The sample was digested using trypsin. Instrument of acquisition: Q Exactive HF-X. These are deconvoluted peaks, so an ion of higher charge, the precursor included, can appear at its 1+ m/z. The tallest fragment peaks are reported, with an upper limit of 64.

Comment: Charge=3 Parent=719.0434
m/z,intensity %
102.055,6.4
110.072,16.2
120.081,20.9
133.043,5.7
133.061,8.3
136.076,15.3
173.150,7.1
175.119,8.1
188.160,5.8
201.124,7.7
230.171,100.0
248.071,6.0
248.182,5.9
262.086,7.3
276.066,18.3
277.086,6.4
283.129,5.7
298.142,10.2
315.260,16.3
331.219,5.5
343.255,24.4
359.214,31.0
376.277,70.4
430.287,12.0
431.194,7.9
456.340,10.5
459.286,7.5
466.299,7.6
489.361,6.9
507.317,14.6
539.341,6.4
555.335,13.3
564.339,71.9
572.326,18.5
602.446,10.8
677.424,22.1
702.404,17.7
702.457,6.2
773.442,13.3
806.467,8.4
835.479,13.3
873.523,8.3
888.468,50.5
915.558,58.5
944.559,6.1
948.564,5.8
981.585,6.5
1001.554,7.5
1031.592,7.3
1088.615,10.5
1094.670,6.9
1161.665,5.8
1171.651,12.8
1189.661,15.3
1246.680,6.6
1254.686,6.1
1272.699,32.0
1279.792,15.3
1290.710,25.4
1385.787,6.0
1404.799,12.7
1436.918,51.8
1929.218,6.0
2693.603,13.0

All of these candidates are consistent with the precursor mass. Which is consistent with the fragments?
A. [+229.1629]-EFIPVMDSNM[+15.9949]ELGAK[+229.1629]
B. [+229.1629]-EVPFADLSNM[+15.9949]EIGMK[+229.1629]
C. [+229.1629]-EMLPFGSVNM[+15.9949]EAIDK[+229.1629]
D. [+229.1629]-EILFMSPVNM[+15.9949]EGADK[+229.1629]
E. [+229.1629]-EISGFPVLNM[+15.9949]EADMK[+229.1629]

B

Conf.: firm
Peak assignments: 102.055 is Imm-E, 120.081 is Imm-F, 230.171 is intact tag, 331.219 is a1+, 359.214 is b1+, 376.277 is y1+, 430.287 is a2+, 431.194 is internal-PFAD, 507.317 is y2+, 555.335 is b3+, 564.339 is y3+, 677.424 is y4+, 702.404 is b4+, 773.442 is b5+, 806.467 is y5+, 888.468 is b6+, 1001.554 is b7+